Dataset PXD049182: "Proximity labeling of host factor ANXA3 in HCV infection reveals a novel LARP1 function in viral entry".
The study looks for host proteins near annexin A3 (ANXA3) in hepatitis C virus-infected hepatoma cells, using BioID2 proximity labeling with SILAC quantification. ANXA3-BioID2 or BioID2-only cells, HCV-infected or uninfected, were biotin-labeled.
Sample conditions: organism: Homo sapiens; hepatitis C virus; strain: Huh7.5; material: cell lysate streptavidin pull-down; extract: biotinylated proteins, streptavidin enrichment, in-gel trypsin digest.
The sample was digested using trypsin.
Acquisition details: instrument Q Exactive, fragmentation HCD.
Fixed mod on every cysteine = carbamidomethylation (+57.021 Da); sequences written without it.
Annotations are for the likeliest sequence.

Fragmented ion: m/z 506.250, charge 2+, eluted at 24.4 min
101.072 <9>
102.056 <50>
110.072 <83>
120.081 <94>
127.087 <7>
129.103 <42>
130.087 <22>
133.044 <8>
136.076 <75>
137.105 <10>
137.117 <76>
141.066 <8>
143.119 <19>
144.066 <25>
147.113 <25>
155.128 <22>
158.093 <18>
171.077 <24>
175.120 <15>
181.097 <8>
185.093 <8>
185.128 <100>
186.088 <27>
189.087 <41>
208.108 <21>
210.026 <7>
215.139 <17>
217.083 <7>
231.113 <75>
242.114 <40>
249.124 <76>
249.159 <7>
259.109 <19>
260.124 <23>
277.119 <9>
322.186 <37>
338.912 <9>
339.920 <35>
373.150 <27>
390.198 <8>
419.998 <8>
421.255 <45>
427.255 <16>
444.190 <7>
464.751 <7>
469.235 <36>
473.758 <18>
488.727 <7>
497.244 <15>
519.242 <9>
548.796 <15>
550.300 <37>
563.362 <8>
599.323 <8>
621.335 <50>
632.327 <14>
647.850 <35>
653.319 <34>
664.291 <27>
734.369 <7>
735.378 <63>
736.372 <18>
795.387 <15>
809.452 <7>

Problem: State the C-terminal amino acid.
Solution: R, arginine.

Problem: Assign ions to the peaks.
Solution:
- a1, 102.056
- immonium H, 110.072
- immonium F, 120.081
- int(NA-CO), 158.093
- y1, 185.128
- int(NA), 186.088
- a2, 249.124
- b2-H2O, 259.109
- b2, 277.119
- y2, 322.186
- b3-H2O, 373.150
- y3, 421.255
- b4-H2O, 444.190
- parent-H2O(2+), 497.244
- y4, 550.300
- y5, 621.335
- y6, 735.378

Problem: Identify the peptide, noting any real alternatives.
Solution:
1. EFNAEVHR[Label:13C(6)15N(4)] - very strong, 99%

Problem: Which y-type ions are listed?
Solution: y1, y2, y3, y4, y5 and y6.

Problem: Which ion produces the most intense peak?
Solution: m/z 185.128 is labelled y1, which refers to the last residue (R), charge 1+.

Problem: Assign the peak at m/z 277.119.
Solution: m/z 277.119 is identified as b2, representing the first 2 residues (EF), charge 1+.

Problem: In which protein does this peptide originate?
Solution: Large ribosomal subunit protein uL18 (RPL5, P46777, Homo sapiens), residues 189 to 196.